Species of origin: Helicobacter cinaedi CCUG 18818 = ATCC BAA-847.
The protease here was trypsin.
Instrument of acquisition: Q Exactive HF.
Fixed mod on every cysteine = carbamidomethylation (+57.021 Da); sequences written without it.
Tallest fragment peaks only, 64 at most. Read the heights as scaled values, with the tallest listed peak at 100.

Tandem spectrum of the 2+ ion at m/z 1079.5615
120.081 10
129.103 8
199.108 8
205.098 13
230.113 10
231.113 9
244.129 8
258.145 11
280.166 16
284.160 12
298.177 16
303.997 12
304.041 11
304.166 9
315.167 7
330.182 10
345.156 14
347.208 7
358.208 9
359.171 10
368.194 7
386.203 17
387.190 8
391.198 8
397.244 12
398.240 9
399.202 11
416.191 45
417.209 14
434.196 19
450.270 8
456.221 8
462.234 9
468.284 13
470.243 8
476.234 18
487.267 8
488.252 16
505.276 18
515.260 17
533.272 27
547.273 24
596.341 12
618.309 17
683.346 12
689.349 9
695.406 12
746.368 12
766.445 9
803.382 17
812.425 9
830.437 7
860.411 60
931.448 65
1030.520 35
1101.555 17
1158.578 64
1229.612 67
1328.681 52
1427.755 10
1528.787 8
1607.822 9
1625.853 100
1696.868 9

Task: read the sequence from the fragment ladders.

In neutral form, the 2+ precursor at m/z 1079.5615 has a mass of 2157.108 Da.

y ladder, starting at 19.018 for water plus a proton, read from the C-terminus:
y? 476.234: +457.216 = residues not identified by this step
y? 547.273: +71.039 = A
y? 618.309: +71.036 = A
y? 689.349: +71.040 = A
y? 746.368: +57.019 = G
y? 803.382: +57.014 = G
y? 860.411: +57.029 = G
y? 931.448: +71.037 = A
y? 1030.520: +99.072 = V
y? 1101.555: +71.035 = A
y? 1158.578: +57.023 = G
y? 1229.612: +71.034 = A
y? 1328.681: +99.069 = V
y? 1427.755: +99.074 = V
y? 1528.787: +101.032 = T
y? 1625.853: +97.066 = P
Interval from the last y ion to the full peptide (MH+): 532.26 = residues not identified by this step

Here is the b series, read from the N-terminus and starting from a proton (1.007):
b2 205.098: +204.091 = possibly F + G
b3 304.166: +99.068 = V
b4 391.198: +87.032 = S
b5 462.234: +71.036 = A
b6 533.272: +71.038 = A
b? 830.437: +297.165 = residues not identified by this step

These singly charged ions give only part of the sequence: {204.091}VSAAPTVVAGAVAGGGAAA{457.216}.

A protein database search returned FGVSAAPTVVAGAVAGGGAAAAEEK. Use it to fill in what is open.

204.091: FG, 204.090 by calculation
457.216: AEEK, 457.217 by calculation
The peptide's calculated mass is 2157.107 Da.

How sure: 99%
Fragment assignments: 120.081 is immonium F | 129.103 is y1-H2O | 199.108 is internal-PT | 205.098 is b2 | 230.113 is internal-SAA | 244.129 is internal-GVS | 258.145 is y2-H2O | 280.166 is internal-PTV-H2O | 298.177 is internal-PTV | 304.166 is b3 | 315.167 is internal-GVSA | 387.190 is y3-H2O | 391.198 is b4 | 397.244 is internal-PTVV | 462.234 is b5 | 468.284 is internal-PTVVA | 476.234 is y4 | 505.276 is a6 | 515.260 is b6-H2O | 533.272 is b6 | 547.273 is y5 | 618.309 is y6 | 689.349 is y7 | 746.368 is y8 | 803.382 is y9 | 812.425 is b9-H2O | 830.437 is b9 | 860.411 is y10 | 931.448 is y11 | 1030.520 is y12 | 1101.555 is y13 | 1158.578 is y14 | 1229.612 is y15 | 1328.681 is y16 | 1427.755 is y17 | 1528.787 is y18 | 1625.853 is y19